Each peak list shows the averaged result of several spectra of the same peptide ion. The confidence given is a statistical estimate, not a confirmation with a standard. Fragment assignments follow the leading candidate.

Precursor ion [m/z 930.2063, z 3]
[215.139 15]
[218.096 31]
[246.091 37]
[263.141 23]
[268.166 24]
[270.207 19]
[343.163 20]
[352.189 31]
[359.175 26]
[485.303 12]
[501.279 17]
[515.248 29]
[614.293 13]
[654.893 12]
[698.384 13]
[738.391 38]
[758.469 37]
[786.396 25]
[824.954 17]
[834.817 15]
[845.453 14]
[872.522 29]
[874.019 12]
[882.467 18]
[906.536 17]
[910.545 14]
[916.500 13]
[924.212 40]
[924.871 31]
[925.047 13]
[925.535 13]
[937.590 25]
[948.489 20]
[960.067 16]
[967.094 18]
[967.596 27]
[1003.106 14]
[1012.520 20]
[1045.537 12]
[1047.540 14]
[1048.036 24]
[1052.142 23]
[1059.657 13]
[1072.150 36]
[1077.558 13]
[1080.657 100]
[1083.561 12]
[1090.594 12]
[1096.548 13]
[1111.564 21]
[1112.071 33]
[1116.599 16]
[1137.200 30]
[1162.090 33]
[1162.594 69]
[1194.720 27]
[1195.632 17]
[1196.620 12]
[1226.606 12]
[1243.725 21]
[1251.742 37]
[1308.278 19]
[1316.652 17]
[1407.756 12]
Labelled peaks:
y8(2+): 485.303
y11(2+) +PLE: 654.893
y16(2+): 967.094
y18(2+) +GI: 1052.142
y19(2+) +G: 1080.657
y20(2+) +I: 1137.200
y21(2+) +D: 1194.720
y24(3+) +TIN[Deamidated]: 906.536
y19-17(2+): 1072.150
b3-18: 268.166
parent-18(3+): 924.212
internal-DIGG: 343.163
y16(2+) 13C: 967.596
Leading candidate: ATIN[Deamidated]DIGGILELIRPLEQQGILVRR 90%
Modifications: deamidation on N4 | Molecular formula: C123H214N36O37 | Theoretical neutral mass: 2787.5971 Da | Intensity explained: 26% | Cleavages seen: 8 of 24 | Source protein: Amino-acid acetyltransferase (argA, P0A6C5) | Location: 301-325 | Taxon: Escherichia coli | Order not shown by the fragments: T2-N4, G8-I9, L10-R14, P15-E17, Q18-R25

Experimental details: Derived from Escherichia coli. For these spectra the fragmentation method was HCD.